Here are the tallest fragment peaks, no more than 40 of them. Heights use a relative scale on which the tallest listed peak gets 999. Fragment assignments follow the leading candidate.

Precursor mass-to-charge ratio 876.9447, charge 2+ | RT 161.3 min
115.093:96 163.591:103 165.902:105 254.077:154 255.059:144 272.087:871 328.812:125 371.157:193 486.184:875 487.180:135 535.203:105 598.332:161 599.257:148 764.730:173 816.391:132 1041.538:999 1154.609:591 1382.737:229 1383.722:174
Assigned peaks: 254.077 = b2-H2O; 255.059 = b2-NH3; 272.087 = b2; 371.157 = b3; 486.184 = b4; 598.332 = y4; 599.257 = b5; 1041.538 = y9; 1154.609 = y10; 1382.737 = y12
ID: (+42.01)-DNVDLLGSLADLYFR, 35%
Observed mass: 1751.875 Da

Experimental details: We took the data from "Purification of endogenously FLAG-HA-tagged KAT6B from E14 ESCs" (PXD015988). Biological source: Mus musculus. Endogenous KAT6B was tagged at its N-terminus with FLAG-HA by CRISPR editing in mouse E14 embryonic stem cells, and KAT6B with its associated proteins was purified from nuclear extract by anti-FLAG affinity purification to identify interaction partners. Three replicate purifications were analysed. Nuclear extract, anti-FLAG bead pull-down, 3xFLAG peptide elution, SDS-PAGE, in-gel trypsin digestion, StageTip cleanup; nanoLC on 50 cm EASY-Spray column, Orbitrap Fusion Lumos DDA with HCD and ion trap MS2. Sample conditions: strain: E14 embryonic stem cells; material: nuclear extract; genotype: endogenous N-terminal FLAG-HA-tagged Kat6b; treatment: FLAG affinity purification, bait KAT6B; extract: anti-FLAG pull-down eluate, in-gel trypsin digest. The digest was prepared with trypsin. Mass spectrometer: Orbitrap Fusion Lumos. Fragmentation method: HCD.